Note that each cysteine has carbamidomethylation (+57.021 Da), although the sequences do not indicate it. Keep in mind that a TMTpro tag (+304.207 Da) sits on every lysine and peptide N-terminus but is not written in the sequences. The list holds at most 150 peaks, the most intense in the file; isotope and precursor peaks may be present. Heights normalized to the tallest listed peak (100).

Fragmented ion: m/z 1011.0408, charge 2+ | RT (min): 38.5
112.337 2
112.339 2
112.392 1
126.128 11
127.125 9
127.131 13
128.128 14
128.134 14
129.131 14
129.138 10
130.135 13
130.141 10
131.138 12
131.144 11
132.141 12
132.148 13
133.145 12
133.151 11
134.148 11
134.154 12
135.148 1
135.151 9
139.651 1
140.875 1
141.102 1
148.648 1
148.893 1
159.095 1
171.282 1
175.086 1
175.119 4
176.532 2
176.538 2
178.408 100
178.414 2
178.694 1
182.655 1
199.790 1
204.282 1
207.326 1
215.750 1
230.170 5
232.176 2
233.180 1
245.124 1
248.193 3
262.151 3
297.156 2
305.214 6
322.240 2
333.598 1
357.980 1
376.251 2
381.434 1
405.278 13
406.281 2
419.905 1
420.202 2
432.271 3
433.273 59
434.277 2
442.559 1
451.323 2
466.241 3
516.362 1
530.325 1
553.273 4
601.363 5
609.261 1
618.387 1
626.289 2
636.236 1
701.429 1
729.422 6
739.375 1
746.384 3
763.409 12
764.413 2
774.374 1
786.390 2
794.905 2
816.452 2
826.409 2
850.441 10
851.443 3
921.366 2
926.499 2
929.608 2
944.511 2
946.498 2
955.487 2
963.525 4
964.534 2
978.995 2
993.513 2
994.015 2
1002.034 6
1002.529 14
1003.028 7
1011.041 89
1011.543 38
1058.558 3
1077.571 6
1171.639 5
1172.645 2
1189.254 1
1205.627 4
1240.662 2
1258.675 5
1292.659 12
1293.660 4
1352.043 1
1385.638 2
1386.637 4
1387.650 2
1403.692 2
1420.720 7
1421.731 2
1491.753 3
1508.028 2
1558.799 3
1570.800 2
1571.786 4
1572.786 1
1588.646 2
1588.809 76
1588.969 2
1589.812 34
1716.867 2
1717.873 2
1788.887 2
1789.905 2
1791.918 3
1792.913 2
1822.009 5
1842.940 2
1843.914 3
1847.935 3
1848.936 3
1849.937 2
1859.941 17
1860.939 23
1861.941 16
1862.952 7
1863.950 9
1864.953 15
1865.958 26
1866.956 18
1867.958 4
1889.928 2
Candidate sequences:
1. QPAQSQNLSPLSGFSR (near certain)
Modified residues: only the fixed ones
Molecular formula: C81[13C]7H142N24[15N]2O28
Mass error: +0.4 ppm
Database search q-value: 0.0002
From protein: Cingulin (CGN, Q9P2M7)
Residues: 250-265
Protein's organism: Homo sapiens
Observed mass: 2020.067 Da
Annotated peaks: 126.128: tag reporter | 127.125: tag reporter | 127.131: tag reporter | 128.128: tag reporter | 128.134: tag reporter | 129.131: tag reporter | 129.138: tag reporter | 130.135: tag reporter | 130.141: tag reporter | 131.138: tag reporter | 131.144: tag reporter | 132.141: tag reporter | 132.148: tag reporter | 133.145: tag reporter | 133.151: tag reporter | 134.148: tag reporter | 134.154: tag reporter | 135.148: tag reporter | 135.151: tag reporter | 175.119: y1 | 245.124: y2-NH3 | 262.151: y2 | 297.156: int(PAQ) | 305.214: intact tag | 405.278: a1 | 406.281: a1 isotope | 433.273: b1 | 434.277: b1 isotope | 466.241: y4 | 530.325: b2 | 553.273: y5 | 601.363: b3 | 626.289: int(PAQSQN) | 701.429: a4 | 729.422: b4 | 746.384: y14++ | 763.409: y7 | 764.413: y7 isotope | 786.390: y15-NH3++ | 794.905: y15++ | 816.452: b5 | 850.441: y8 | 851.443: y8 isotope | 926.499: b6-H2O | 944.511: b6 | 946.498: y9-NH3 | 963.525: y9 | 964.534: y9 isotope | 1002.034: precursor-H2O++ | 1002.529: precursor-NH3++ | 1003.028: precursor-NH3++ isotope | 1011.041: precursor++ | 1011.543: precursor++ isotope | 1058.558: b7 | 1077.571: y10 | 1171.639: b8 | 1172.645: b8 isotope | 1205.627: y11 | 1240.662: b9-H2O | 1258.675: b9 | 1292.659: y12 | 1293.660: y12 isotope | 1403.692: y13-NH3 | 1420.720: y13 | 1421.731: y13 isotope | 1491.753: y14 | 1570.800: y15-H2O | 1571.786: y15-NH3 | 1572.786: y15-NH3 isotope | 1588.809: y15 | 1589.812: y15 isotope

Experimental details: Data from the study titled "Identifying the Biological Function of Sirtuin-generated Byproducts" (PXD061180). The sample was taken from Homo sapiens. HCT116 NP-40 lysates treated 30 min with 1 mM metabolite or water, heated 48-58 °C, soluble fraction pooled, SP3 trypsin/LysC digestion, TMTpro labelling, basic RP fractionation (12 fractions), nanoLC-MS/MS on Orbitrap Fusion Lumos, HCD MS2. Recorded for this sample: strain: HCT116; material: cell lysate; extract: soluble fraction after 48-58 °C heat gradient; multiplexed treatments: water control, O-acetyl-ADP-ribose, ADP-ribose, nicotinamide, NAD, AMP (1 mM each). The protein sample was treated with trypsin for digestion. Mass spectrometer Orbitrap Fusion Lumos, fragmentation HCD.